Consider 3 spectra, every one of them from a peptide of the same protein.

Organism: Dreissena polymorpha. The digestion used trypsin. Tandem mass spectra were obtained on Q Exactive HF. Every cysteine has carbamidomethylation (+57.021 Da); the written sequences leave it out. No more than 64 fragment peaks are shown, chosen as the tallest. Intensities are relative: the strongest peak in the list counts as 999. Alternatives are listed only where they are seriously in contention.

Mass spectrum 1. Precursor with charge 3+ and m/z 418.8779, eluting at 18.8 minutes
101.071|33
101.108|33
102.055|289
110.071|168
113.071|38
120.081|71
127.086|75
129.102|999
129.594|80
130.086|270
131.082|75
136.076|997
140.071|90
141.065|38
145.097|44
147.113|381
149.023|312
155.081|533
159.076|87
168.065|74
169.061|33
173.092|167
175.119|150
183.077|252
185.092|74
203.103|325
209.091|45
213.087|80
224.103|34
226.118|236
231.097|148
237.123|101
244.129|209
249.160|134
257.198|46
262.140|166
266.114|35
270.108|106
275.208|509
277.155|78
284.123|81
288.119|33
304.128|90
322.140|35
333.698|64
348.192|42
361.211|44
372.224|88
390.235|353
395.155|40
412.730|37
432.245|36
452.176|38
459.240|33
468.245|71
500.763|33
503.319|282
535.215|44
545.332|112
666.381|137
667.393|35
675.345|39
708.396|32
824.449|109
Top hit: EATEGTYIDKK, 0.99
Fragment matches: 101.108 (K immonium); 102.055 (a1); 129.102 (y1-H2O); 129.594 (y2-NH3^2+); 130.086 (y1-NH3); 131.082 (int GT-CO); 136.076 (Y immonium); 141.065 (int GT-H2O); 147.113 (y1); 159.076 (int GT); 173.092 (a2); 183.077 (b2-H2O); 203.103 (int TE-CO); 213.087 (int TE-H2O); 231.097 (int TE); 244.129 (int DK); 249.160 (int YI-CO); 257.198 (y2-H2O); 270.108 (int TEG-H2O); 275.208 (y2); 277.155 (int YI); 284.123 (b3-H2O); 288.119 (int TEG); 304.128 (int GTY-H2O); 322.140 (int GTY); 333.698 (y5^2+); 372.224 (y3-H2O); 390.235 (y3); 412.730 (y7^2+); 468.245 (y8-H2O^2+); 503.319 (y4); 666.381 (y5); 824.449 (y7)

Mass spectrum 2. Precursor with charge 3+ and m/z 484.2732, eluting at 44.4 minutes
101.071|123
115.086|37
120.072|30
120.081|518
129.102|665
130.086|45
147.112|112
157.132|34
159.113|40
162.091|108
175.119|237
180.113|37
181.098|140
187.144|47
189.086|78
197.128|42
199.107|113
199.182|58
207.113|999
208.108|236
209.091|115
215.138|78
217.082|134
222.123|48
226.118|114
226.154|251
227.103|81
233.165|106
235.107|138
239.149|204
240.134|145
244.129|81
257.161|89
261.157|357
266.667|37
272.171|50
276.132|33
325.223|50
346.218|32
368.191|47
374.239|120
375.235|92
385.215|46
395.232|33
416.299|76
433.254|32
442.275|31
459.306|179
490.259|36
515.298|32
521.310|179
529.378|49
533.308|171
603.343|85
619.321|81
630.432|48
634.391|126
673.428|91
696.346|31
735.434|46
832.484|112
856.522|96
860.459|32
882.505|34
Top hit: SFQKQPTIFLNK, 0.99
Fragment matches: 101.071 (Q immonium); 120.081 (F immonium); 129.102 (y1-H2O); 130.086 (y1-NH3); 147.112 (y1); 207.113 (a2); 235.107 (b2); 244.129 (y2-NH3); 261.157 (y2); 374.239 (y3); 385.215 (int QKQ); 521.310 (y4); 619.321 (b5); 634.391 (y5); 735.434 (y6); 832.484 (y7)

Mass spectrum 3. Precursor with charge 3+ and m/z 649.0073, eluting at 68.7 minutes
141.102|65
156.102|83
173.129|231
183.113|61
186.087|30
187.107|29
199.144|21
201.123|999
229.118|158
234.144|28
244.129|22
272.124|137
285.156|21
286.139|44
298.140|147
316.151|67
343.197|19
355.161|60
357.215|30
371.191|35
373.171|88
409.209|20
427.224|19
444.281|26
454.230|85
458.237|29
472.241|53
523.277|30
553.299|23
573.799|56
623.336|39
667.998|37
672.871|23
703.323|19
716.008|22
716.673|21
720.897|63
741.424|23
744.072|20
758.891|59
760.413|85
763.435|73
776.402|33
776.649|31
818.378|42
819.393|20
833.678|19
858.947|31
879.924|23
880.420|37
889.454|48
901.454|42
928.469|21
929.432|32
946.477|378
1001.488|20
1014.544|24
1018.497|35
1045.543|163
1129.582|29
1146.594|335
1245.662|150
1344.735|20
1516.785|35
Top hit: DISIGDVVTVGECRPLSK, 0.99
Fragment matches: 199.144 (int VV); 201.123 (a2); 229.118 (b2); 234.144 (y2); 272.124 (int GDV); 286.139 (int IGD); 298.140 (b3-H2O); 316.151 (b3); 357.215 (int VTVG); 371.191 (int GDVV); 373.171 (int SIGD); 444.281 (y4); 523.277 (y9^2+); 573.799 (y10^2+); 623.336 (y11^2+); 672.871 (y12^2+); 758.891 (y14^2+); 760.413 (y6); 858.947 (y16^2+); 889.454 (y7); 928.469 (y8-H2O); 946.477 (y8); 1045.543 (y9); 1146.594 (y10); 1245.662 (y11); 1344.735 (y12); 1516.785 (y14)

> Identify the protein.
Small ribosomal subunit protein uS17 (DPMN_011404, A0A9D4S2G2).

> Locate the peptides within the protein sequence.
SFQKQPTIFLNK (22-33), EATEGTYIDKK (60-70), DISIGDVVTVGECRPLSK (130-147).

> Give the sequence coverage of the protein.
41 of its 169 residues (24%).